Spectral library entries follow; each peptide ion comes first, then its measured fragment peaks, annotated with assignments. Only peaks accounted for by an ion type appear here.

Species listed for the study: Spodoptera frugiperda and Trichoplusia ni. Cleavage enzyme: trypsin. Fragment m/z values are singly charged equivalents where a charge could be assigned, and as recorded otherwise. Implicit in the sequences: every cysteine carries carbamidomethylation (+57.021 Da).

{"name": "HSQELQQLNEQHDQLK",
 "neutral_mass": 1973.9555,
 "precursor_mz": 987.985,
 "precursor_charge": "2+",
 "mass": [110.072,129.102,147.113,197.103,207.088,216.098,225.098,242.149,244.093,253.093,260.197,335.146,345.140,353.154,370.246,371.230,381.151,388.256,454.204,458.225,464.187,482.199,494.237,503.283,509.209,567.287,577.270,595.281,622.324,640.342,705.330,706.321,750.388,751.369,768.402,833.390,834.379,851.399,879.423,897.436,936.484,946.468,964.481,994.458,1011.484,1061.501,1078.524,1124.567,1189.561,1207.570,1235.598,1252.623,1317.614,1335.629,1363.658,1380.683,1493.767,1569.699,1587.717,1622.813,1687.775,1697.754,1715.775,1733.842,1750.867,1800.859,1810.830,1828.849,1837.903,1974.960],
 "rel": [100,6,6,10,6,14,65,5,9,7,7,10,15,14,9,14,11,11,8,4,10,32,6,25,4,12,11,26,6,30,7,4,5,9,10,4,4,17,5,11,4,6,13,9,26,5,8,24,6,12,22,13,7,11,23,11,15,15,34,8,6,18,25,12,6,5,9,9,5,42],
 "label": ["imm(H)","y1-H2O+","y1+","a2+","b2-H2O+","internal SQ","b2+","internal LQ","internal NE","internal HD","y2+","b3-H2O+","internal SQE","b3+","y3-H2O+","y3-NH3+","internal QHD","y3+","a4+","internal SQEL","b4-H2O+","b4+","internal HDQL","y4+","internal NEQH","a5+","b5-H2O+","b5+","y5-H2O+","y5+","b6-H2O+","b6-NH3+","y6-H2O+","y6-NH3+","y6+","b7-H2O+","b7-NH3+","b7+","y7-H2O+","y7+","a8+","b8-H2O+","b8+","y8-NH3+","y8+","b9-NH3+","b9+","y9+","b10-H2O+","b10+","y10-NH3+","y10+","b11-H2O+","b11+","y11-NH3+","y11+","y12+","b13-H2O+","b13+","y13+","a14+","b14-H2O+","b14+","y14-NH3+","y14+","a15+","b15-H2O+","b15+","y15+","parent+"]}
Match probability: 0.99